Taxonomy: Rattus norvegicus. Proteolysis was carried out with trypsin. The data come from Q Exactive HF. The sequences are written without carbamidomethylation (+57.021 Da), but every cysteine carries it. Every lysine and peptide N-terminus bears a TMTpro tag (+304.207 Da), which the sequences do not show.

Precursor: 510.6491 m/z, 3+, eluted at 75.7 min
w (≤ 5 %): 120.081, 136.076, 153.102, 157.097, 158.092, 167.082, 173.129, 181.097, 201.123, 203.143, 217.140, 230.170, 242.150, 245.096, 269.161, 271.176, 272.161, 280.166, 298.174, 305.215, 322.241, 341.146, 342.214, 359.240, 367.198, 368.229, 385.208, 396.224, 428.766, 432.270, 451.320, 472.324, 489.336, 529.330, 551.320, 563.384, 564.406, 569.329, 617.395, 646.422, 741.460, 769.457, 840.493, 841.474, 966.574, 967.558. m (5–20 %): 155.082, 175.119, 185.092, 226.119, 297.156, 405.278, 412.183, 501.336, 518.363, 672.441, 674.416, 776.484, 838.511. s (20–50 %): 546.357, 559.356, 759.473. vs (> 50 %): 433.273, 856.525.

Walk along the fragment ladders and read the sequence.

Given a precursor m/z of 510.6491 and a charge of 3+, the neutral mass equals 1528.925 Da.

y-ion series, C-terminus onward, starting at 19.018 (water plus a proton):
y1 175.119: +156.101 = R
y3 359.240: +184.121 = tentatively A + L/I, order unknown
y4 472.324: +113.084 = L/I
y5 559.356: +87.032 = S
y6 672.441: +113.085 = L/I
y7 759.473: +87.032 = S
y8 856.525: +97.052 = P
Whole peptide (MH+) minus the last y ion: 673.41 = a stretch of undetermined residues

With a proton (1.007) as the starting point, the b ladder from the N-terminus reads:
b1 433.273: +432.266 = Q with the terminal +304.21
b2 546.357: +113.084 = L/I
b3 674.416: +128.059 = Q

That gives QLQPSLSL<184.121>R; these steps do not settle the rest. L is written for L/I.

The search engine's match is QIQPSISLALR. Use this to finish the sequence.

The gap of 184.121 is AL, calculated 184.121.
Its calculated mass is 1528.926 Da, and the precursor gives 1528.925.

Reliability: 99%
Peak annotations: 157.10 (internal-PS-CO), 158.09 (y(1)-NH3), 167.08 (internal-PS-H2O), 173.13 (internal-SI-CO), 175.12 (y(1)), 185.09 (internal-PS), 201.12 (internal-SI), 226.12 (internal-QP), 242.15 (internal-IQ), 271.18 (y(2)-NH3), 272.16 (internal-SLA), 280.17 (internal-PSI-H2O), 298.17 (internal-PSI), 305.22 (intact tag), 342.21 (y(3)-NH3), 359.24 (y(3)), 385.21 (internal-PSIS), 405.28 (a(1)), 428.77 (y(8)++), 433.27 (b(1)), 472.32 (y(4)), 518.36 (a(2)), 529.33 (b(2)-NH3), 546.36 (b(2)), 559.36 (y(5)), 569.33 (internal-PSISLA), 646.42 (a(3)), 672.44 (y(6)), 674.42 (b(3)), 741.46 (y(7)-H2O), 759.47 (y(7)), 838.51 (y(8)-H2O), 840.49 (b(5)-H2O), 841.47 (b(5)-NH3), 856.53 (y(8)), 966.57 (y(9)-H2O), 967.56 (y(9)-NH3)